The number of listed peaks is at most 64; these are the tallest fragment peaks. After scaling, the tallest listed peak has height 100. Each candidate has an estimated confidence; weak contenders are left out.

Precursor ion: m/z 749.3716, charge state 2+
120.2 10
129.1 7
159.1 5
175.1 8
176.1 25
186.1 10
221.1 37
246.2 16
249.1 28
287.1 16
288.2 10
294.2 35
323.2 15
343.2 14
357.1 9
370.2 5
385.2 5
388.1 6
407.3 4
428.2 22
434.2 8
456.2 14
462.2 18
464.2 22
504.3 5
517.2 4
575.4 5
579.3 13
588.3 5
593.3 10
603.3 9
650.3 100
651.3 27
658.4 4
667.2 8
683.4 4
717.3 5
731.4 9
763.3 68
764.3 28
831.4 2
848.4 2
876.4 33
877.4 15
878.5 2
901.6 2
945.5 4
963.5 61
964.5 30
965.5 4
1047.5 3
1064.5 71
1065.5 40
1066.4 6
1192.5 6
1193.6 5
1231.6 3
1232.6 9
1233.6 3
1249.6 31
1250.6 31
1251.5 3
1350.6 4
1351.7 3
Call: FTGQTSLLGMSEAR (confidence 0.99)
Formula: C63H104N18O22S | Precursor error: -0.5 ppm | Intensity explained: 71% | Bond coverage: 12 of 13 | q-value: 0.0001 | Neutral mass: 1496.729 Da | Stretches of unproven order: S11-E12
Fragment ions:
y1	175.1
a2	221.1
y2	246.2
b2	249.1
y3-H2O	357.1
b4	434.2
y4	462.2
b5-H2O	517.2
y5-H2O	575.4
y5	593.3
y6	650.3
y6 M+1	651.3
b7-H2O	717.3
y7	763.3
y7 M+1	764.3
b8-NH3	831.4
b8	848.4
y8	876.4
y8 M+1	877.4
y9-H2O	945.5
y9	963.5
y9 M+1	964.5
y10-NH3	1047.5
y10	1064.5
y10 M+1	1065.5
y11	1192.5
y11 M+1	1193.6
y12-H2O	1231.6
y12-NH3	1232.6
y12-NH3 M+1	1233.6
y12	1249.6
y12 M+1	1250.6
y13	1350.6
y13 M+1	1351.7

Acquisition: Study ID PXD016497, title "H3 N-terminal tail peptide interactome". Sample origin: Xenopus laevis. Sample details: material: egg extract; extract: biotinylated H3.3 N-terminal tail peptide pull-down, streptavidin beads. The protease used was trypsin. Fragment spectra were generated by HCD and measured on Orbitrap Fusion. The fragment scans are low resolution (about ±0.5 m/z).